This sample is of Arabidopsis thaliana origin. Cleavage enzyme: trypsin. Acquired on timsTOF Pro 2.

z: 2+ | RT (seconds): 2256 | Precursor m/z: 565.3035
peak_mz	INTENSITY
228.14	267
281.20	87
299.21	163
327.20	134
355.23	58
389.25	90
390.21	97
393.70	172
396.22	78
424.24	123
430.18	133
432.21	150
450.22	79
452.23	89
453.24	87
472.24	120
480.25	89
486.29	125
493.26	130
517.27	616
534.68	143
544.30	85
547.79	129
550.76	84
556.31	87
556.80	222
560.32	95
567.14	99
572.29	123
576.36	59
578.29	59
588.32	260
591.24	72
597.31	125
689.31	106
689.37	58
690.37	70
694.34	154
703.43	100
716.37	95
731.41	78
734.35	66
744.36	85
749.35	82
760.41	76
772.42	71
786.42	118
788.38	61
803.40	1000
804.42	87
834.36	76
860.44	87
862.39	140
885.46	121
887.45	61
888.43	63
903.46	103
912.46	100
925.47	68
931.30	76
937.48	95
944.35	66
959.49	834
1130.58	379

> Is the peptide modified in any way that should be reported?
None.

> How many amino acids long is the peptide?
Its length is 11 residues.

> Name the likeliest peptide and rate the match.
GLGVNTAPWSK, 0.99

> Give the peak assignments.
{"517.27": "y4", "588.32": "y5", "689.37": "y6", "803.40": "y7", "959.49": "y9", "480.25": "y9(2+)", "228.14": "b3", "327.20": "b4", "885.46": "y8-17", "299.21": "a4", "556.31": "prec-18(2+)", "556.80": "prec-17(2+)"}